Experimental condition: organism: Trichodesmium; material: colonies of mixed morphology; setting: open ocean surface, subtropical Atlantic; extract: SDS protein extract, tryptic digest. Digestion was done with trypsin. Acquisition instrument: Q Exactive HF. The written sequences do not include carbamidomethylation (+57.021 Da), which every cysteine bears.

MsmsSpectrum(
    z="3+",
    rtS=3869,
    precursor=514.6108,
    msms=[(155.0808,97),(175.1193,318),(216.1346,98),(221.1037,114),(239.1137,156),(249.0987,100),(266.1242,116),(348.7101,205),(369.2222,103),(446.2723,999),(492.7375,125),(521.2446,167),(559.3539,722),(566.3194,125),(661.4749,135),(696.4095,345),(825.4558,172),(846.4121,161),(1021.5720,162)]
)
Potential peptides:
  GPTHQPVEHIASLR: 99%
Mods: none; Elemental formula: C67H108N22O20; Calculated mass: 1540.8110 Da; Mass error: -0.3 ppm; Explained intensity: 87%; Bonds covered: 7 of 13; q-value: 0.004; Order taken from the database: G1-P2, T3-Q5, P6-V7, A11-L13
Identified fragments: 155.0808 [b2]; 175.1193 [y1]; 221.1037 [internal TH-H2O]; 239.1137 [internal TH]; 266.1242 [internal HQ]; 348.7101 [y6++]; 446.2723 [y4]; 521.2446 [b5]; 559.3539 [y5]; 566.3194 [y10-H2O++]; 696.4095 [y6]; 825.4558 [y7]; 846.4121 [b8]; 1021.5720 [y9]